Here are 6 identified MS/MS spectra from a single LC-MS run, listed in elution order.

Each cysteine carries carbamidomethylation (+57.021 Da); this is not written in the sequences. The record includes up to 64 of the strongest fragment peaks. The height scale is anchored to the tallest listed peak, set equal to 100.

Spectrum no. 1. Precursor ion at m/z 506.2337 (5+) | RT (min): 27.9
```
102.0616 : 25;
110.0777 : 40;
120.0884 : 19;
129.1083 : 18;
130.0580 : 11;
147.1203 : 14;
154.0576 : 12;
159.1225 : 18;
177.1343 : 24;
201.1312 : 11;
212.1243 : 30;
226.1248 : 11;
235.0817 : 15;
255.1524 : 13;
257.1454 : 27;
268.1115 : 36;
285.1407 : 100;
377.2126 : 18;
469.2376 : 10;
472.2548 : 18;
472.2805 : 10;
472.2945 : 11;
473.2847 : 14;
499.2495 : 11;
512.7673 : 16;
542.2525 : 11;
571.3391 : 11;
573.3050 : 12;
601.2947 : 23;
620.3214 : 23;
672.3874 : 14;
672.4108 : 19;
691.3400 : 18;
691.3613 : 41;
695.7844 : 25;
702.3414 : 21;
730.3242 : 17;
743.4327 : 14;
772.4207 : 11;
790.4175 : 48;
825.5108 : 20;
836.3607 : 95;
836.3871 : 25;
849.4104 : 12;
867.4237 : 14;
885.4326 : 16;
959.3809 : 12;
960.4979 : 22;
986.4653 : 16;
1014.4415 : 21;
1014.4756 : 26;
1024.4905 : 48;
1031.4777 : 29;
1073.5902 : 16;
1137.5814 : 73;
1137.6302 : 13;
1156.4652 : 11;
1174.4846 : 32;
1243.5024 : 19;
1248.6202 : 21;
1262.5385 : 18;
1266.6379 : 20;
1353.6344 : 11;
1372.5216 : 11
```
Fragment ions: {"y5": 620.3214, "y6": 691.3613, "y7": 790.4175, "y8 2+": 469.2376, "y9": 1024.4905, "y10": 1137.5814, "y11": 1266.6379, "y12": 1353.6344, "b7": 885.4326, "b8": 1014.4756, "b9": 1174.4846, "b11 2+": 695.7844, "y7-H2O": 772.4207, "y9-CH4SO": 960.4979, "y11-H2O": 1248.6202, "b7-H2O": 867.4237, "b9-H2O": 1156.4652, "b10-H2O": 1243.5024, "a8": 986.4653}
Candidates, best first:
* FHTVRDEECSELSM[+15.9949]VADKTEK (prob. 0.99)
Formula: C104H167N29O40S2
Backbone bonds with an ion: 10 of 20
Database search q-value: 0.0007

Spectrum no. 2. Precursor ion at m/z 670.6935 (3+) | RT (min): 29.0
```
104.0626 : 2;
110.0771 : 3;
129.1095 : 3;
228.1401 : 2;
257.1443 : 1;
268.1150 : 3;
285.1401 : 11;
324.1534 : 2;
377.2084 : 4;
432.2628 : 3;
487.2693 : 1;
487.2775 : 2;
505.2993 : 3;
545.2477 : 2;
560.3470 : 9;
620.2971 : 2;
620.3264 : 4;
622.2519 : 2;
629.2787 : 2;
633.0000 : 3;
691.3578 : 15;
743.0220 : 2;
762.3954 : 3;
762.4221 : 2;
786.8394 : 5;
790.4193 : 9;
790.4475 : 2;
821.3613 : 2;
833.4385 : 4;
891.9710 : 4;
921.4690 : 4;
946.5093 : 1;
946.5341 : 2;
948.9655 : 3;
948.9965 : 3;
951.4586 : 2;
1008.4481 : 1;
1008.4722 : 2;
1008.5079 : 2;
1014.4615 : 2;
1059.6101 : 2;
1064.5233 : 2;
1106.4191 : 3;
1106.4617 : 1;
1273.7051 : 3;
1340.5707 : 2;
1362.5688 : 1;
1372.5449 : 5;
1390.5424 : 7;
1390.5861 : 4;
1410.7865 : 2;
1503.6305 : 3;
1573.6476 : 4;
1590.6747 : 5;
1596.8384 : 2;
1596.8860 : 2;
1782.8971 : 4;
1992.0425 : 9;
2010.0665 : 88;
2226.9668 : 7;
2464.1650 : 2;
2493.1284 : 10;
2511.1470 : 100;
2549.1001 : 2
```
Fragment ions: {"y3": 432.2628, "y4": 560.3470, "y6": 762.4221, "y7": 833.4385, "y8": 946.5341, "y9": 1059.6101, "y12": 1410.7865, "y13": 1596.8860, "y15 2+": 891.9710, "y16 2+": 948.9965, "y16 3+": 633.0000, "b8": 951.4586, "y13-NH3 2+": 790.4193, "b7-NH3": 821.3613, "prec": 2010.0665}
Candidates, best first:
* INGEWHTIILASDKREK (prob. 0.90)
Formula: C89H144N26O27
Backbone bonds with an ion: 10 of 16
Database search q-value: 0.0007

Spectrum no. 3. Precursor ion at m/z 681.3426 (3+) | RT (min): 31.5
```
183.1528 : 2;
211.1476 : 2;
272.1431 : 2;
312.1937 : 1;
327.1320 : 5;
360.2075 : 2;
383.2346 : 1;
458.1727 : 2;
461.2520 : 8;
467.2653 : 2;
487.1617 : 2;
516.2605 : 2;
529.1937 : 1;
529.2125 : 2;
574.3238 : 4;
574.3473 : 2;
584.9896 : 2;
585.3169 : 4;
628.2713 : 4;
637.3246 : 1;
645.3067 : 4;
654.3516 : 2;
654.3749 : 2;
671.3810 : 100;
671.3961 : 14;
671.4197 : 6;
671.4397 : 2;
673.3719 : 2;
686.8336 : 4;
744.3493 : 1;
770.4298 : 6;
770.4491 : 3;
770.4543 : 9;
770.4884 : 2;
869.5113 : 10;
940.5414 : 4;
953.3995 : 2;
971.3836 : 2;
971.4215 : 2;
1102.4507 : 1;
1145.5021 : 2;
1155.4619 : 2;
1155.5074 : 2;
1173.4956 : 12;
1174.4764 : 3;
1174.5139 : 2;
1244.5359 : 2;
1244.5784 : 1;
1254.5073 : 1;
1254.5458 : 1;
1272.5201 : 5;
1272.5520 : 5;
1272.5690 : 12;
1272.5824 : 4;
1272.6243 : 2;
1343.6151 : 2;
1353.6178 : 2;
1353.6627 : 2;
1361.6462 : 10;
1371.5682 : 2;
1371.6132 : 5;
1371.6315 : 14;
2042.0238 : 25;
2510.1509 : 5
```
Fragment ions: {"y4": 461.2520, "y5": 574.3238, "y6": 671.3810, "y7": 770.4543, "y8": 869.5113, "y9": 940.5414, "b5": 645.3067, "b8": 971.4215, "b9": 1102.4507, "b10": 1173.4956, "b11": 1272.5690, "b12": 1371.6315, "y6-NH3": 654.3516, "b4-H2O": 467.2653, "b5-NH3": 628.2713, "b8-H2O": 953.3995, "b10-H2O": 1155.5074, "b11-H2O": 1254.5458, "b12-H2O": 1353.6178, "a10": 1145.5021, "a11": 1244.5784, "internal CPND": 487.1617, "internal KNIC": 516.2605}
Candidates, best first:
* EKNICPNDMAVVPITANR (prob. 0.90)
Formula: C85H144N26O28S2
Backbone bonds with an ion: 8 of 17
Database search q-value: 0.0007

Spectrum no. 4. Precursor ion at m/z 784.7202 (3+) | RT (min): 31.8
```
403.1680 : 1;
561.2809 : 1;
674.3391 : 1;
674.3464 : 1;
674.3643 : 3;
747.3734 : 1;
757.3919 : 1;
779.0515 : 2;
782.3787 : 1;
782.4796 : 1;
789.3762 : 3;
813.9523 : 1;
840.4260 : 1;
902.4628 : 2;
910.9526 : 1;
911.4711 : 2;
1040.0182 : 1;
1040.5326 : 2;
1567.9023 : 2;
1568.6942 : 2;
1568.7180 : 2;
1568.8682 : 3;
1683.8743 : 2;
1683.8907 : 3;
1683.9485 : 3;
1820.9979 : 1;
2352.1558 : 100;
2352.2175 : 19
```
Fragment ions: {"y5": 561.2809, "y6": 674.3643, "y7": 789.3762, "y8": 902.4628, "y14 2+": 813.9523, "y15": 1683.8907, "y16": 1820.9979, "y18 2+": 1040.0182, "b3": 403.1680, "prec-NH3 3+": 779.0515}
Candidates, best first:
* LCEEHGIVRENIIDLSNANR (prob. 0.90)
Formula: C97H162N32O34S
Backbone bonds with an ion: 9 of 19
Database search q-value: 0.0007

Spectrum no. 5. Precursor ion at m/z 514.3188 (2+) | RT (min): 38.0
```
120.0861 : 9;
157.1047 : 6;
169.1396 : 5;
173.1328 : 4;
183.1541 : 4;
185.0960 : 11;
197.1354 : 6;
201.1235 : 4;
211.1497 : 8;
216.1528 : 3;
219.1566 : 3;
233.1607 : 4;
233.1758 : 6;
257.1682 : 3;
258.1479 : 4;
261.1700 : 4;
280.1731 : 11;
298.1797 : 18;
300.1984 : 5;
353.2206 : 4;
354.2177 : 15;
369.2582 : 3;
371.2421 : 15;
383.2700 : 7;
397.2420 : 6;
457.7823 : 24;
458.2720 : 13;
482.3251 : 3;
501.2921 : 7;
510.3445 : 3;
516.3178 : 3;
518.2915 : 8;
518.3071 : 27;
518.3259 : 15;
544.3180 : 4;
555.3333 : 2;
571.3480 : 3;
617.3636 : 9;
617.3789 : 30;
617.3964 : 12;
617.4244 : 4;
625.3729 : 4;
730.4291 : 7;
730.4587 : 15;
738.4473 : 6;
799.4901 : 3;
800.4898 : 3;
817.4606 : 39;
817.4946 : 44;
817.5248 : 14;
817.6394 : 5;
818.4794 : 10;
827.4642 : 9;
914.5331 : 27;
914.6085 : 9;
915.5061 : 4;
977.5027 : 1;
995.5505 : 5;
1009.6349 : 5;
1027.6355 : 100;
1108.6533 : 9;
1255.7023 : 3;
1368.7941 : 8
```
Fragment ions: {"y3": 371.2421, "y4": 518.3071, "y5": 617.3789, "y6": 730.4587, "y7": 817.4946, "y8": 914.5331, "y8 2+": 457.7823, "b3": 298.1797, "y3-NH3": 354.2177, "y7-H2O": 799.4901, "prec": 1027.6355, "internal PSIVF": 544.3180}
Candidates, best first:
* IPSIVFPVR (prob. 0.99)
Formula: C50H82N12O11
Backbone bonds with an ion: 6 of 8
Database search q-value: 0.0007

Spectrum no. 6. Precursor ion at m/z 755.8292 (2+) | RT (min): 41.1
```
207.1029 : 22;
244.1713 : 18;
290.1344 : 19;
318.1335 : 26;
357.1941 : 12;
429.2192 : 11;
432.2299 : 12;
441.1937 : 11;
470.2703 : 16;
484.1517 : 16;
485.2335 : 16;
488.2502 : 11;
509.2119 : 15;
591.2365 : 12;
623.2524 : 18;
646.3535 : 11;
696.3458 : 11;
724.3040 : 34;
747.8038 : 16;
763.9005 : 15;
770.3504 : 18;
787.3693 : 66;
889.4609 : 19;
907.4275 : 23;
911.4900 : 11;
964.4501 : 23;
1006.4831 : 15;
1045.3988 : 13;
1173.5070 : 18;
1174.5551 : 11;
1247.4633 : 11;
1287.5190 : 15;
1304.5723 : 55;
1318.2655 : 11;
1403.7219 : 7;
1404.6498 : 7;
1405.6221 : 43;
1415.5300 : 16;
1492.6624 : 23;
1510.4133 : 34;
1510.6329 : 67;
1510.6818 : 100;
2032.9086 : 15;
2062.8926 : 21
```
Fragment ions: {"y5": 509.2119, "y6": 623.2524, "y7": 724.3040, "b6": 787.3693, "b11": 1304.5723, "b12": 1405.6221, "b6-NH3": 770.3504, "a2": 290.1344, "prec": 1510.6818}
Candidates, best first:
* MWIENITNGNMTS (prob. 0.90)
Formula: C63H99N17O22S2
Backbone bonds with an ion: 5 of 12
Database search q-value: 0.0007

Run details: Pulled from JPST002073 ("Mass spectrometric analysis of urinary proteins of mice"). The material is from Mus musculus. Experimental condition: material: urine. The sample was digested using trypsin. The instrument was TripleTOF 5600.